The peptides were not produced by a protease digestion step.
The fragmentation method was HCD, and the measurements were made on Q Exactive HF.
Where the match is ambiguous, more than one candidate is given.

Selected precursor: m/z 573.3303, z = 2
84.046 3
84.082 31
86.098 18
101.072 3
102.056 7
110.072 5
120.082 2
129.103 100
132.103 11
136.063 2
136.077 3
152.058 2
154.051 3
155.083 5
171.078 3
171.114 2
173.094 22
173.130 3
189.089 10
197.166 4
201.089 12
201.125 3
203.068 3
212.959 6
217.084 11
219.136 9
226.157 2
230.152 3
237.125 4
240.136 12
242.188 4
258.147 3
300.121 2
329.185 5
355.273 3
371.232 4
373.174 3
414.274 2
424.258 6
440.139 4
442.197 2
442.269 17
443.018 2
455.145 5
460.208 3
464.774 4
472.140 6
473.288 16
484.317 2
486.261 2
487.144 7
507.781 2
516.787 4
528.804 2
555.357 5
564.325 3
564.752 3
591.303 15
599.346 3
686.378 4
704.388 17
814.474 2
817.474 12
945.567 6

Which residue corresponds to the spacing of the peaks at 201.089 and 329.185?
The spacing comes out at 128.096. That corresponds to lysine (K), residue mass 128.095.

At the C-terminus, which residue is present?
L/I, that is, leucine or isoleucine.

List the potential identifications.
AEKIIKEDSL
Confidence: very high

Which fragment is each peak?
84.046: imm. E-H2O, 84.082: imm. K-NH3, 86.098: imm. L/I, 102.056: imm. E, 132.103: y1, 173.094: a2, 201.089: b2, 201.125: y2-H2O, 219.136: y2, 329.185: b3, 355.273: KII internal, 371.232: EKI internal, 373.174: KED internal, 414.274: a4, 424.258: b4-H2O, 442.269: b4, 460.208: KEDS internal, 464.774: y8-NH3²⁺, 473.288: y8²⁺, 484.317: EKII internal, 486.261: IKED internal, 507.781: b9²⁺, 528.804: y9-H2O²⁺, 555.357: b5, 564.325: prec-H2O²⁺, 591.303: y5, 686.378: y6-H2O, 704.388: y6, 817.474: y7, 945.567: y8

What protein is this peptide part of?
Sal-like protein 1 (SALL1, Q9NSC2), residues 977 to 986.

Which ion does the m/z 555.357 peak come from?
At m/z 555.357: b5, corresponding to the first 5 residues (AEKII), charge 1+.

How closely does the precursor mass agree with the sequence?
By calculation the m/z is 573.3243, which means an error of +10.5 ppm.